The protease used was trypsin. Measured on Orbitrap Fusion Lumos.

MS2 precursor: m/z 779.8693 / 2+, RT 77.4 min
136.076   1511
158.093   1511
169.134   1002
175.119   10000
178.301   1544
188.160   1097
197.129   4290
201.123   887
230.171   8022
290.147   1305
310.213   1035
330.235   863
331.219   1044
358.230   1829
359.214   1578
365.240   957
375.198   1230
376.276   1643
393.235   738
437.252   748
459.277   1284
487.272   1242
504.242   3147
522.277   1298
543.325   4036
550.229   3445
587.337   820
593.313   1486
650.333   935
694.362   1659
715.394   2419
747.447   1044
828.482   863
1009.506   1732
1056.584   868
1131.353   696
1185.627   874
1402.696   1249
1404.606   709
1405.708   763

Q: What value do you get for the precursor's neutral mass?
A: The neutral mass is 1557.724 Da, from (m/z − 1.00728) × 2.

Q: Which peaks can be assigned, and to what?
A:
175.119	y1 +R
290.147	y2 +D
550.229	y4 +ME
393.235	b1 +(tmt)-Y
522.277	b2 +E
593.313	b3 +A
694.362	b4 +T
1009.506	b7 +ISD
158.093	y1-NH3
365.240	a1
136.076	immonium Y
230.171	tag ion

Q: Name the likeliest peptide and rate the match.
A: (tmt)-YEATISDMEDR 0.99
Another precursor seems to contribute: (tmt)-GATQQILDEAER (2+), giving b2 358.230, y3 375.198, b3 459.277, y4 504.242, b4 587.337, b5 715.394, b6 828.482, b8 1056.584, b9 1185.627